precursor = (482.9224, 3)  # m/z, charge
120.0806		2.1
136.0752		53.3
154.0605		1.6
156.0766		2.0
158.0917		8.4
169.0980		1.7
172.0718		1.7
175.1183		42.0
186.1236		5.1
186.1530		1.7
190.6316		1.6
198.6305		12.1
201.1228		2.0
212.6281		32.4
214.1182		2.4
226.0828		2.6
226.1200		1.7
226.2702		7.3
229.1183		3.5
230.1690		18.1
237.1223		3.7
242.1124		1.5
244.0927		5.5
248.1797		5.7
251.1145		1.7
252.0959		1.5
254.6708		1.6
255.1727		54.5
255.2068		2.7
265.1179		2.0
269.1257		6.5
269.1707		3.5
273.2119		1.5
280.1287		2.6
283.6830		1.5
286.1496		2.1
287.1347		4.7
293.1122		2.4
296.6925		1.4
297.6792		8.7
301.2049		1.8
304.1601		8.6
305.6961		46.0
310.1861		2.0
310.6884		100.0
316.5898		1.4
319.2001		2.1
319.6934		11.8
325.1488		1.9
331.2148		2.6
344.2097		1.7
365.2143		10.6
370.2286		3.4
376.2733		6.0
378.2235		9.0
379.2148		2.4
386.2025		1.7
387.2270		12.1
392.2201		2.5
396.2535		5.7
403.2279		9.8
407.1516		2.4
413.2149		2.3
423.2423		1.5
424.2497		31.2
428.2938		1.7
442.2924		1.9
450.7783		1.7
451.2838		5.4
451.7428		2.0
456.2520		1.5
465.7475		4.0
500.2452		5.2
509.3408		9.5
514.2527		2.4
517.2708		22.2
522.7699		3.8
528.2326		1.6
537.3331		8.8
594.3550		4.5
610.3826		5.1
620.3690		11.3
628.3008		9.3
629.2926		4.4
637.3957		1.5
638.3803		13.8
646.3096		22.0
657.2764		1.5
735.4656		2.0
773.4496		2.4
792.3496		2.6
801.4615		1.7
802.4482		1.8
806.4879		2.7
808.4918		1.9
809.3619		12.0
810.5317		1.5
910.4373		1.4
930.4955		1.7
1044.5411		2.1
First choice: [TMT6plex]-H[Carbamidomethyl]LTYENVER (prob. 0.90)
Modified residues: a TMT 6/10/11-plex tag on the N-terminus and carbamidomethylation on H1
Chemical formula: C60[13C]4H100N17[15N]O20
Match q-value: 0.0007
Neutral mass: 1445.745 Da
Peak assignments:
- y1, 175.1183
- y2, 304.1601
- y3, 403.2279
- y4, 517.2708
- y5, 646.3096
- b1, 424.2497
- b1(2+), 212.6281
- b2, 537.3331
- b2(2+), 269.1707
- b3, 638.3803
- b3(2+), 319.6934
- b5, 930.4955
- b5(2+), 465.7475
- b6, 1044.5411
- b6(2+), 522.7699
- y1-17, 158.0917
- y2-18, 286.1496
- y2-17, 287.1347
- y3-17, 386.2025
- y4-17, 500.2452
- y5-18, 628.3008
- y5-17, 629.2926
- y6-17, 792.3496
- b3-18, 620.3690
- b3-18(2+), 310.6884
- b4-18(2+), 392.2201
- b6-17(2+), 514.2527
- a1, 396.2535
- a2, 509.3408
- a3, 610.3826
- internal NV-28, 186.1236
- internal VE-28, 201.1228
- internal NV, 214.1182
- internal EN-18, 226.0828
- internal VE, 229.1183
- internal TY-28, 237.1223
- internal EN, 244.0927
- internal TY, 265.1179
- internal YE, 293.1122
- internal YEN, 407.1516
- immonium Y, 136.0752
- cleaved tag, 230.1690

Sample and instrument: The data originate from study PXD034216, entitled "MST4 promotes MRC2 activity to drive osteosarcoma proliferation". This sample is of Homo sapiens origin. Sample conditions: strain: SaOS-2; material: osteosarcoma cells; tmt mix: MST4 overexpression and empty vector control, three replicates each. The protease here was trypsin. Instrument: Orbitrap Fusion; fragmentation: HCD.